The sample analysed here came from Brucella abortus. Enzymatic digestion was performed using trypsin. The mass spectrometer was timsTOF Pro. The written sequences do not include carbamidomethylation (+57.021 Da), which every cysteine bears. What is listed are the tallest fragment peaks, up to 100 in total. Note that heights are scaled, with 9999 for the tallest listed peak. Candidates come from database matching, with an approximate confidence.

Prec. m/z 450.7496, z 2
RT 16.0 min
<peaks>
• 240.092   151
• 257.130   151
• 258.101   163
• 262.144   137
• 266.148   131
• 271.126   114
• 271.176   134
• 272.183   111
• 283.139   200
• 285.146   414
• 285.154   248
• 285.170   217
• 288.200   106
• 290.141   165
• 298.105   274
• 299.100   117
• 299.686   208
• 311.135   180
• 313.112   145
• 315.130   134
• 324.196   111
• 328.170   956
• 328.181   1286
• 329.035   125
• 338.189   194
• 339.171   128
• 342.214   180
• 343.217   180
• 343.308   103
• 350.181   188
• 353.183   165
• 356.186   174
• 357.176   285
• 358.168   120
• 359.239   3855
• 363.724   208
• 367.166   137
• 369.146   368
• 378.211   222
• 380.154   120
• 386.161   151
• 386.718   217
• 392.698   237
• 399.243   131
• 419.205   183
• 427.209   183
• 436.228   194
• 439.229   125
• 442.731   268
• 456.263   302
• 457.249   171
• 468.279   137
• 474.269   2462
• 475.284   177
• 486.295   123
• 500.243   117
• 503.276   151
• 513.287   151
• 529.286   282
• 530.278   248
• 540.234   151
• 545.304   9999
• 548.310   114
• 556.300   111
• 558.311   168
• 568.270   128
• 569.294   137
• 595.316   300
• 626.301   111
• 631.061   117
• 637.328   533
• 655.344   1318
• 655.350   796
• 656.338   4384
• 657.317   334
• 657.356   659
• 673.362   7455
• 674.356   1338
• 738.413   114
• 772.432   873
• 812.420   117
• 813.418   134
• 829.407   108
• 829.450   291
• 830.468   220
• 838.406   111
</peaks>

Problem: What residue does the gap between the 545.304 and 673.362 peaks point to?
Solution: The two peaks differ by 128.058; this matches glutamine (Q), residue mass 128.059.

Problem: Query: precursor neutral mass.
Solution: Computed: 899.485 Da. Method: (m/z − 1.00728) × 2.

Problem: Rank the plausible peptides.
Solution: AGVQADALR
Confidence: 0.99

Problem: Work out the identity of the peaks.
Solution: {"y2": 288.20, "y3": 359.24, "y4": 474.27, "y5": 545.30, "y6": 673.36, "y7": 772.43, "y7^2": 386.72, "y8": 829.45, "b4": 356.19, "y2-NH3": 271.18, "y3-NH3": 342.21, "y6-H2O": 655.35, "y6-NH3": 656.34, "y6-H2O^2": 328.18, "y7-NH3^2": 378.21, "y8-NH3": 812.42, "b4-NH3": 339.17, "internal-GVQ": 285.15, "internal-QAD": 315.13}

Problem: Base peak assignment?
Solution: Peak m/z 545.304 -> y5: the last 5 residues (ADALR), charge 1+.

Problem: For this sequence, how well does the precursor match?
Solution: The deviation from the calculated m/z of 450.7485 is +2.4 ppm.

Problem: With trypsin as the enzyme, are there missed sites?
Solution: None.

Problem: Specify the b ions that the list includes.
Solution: b4.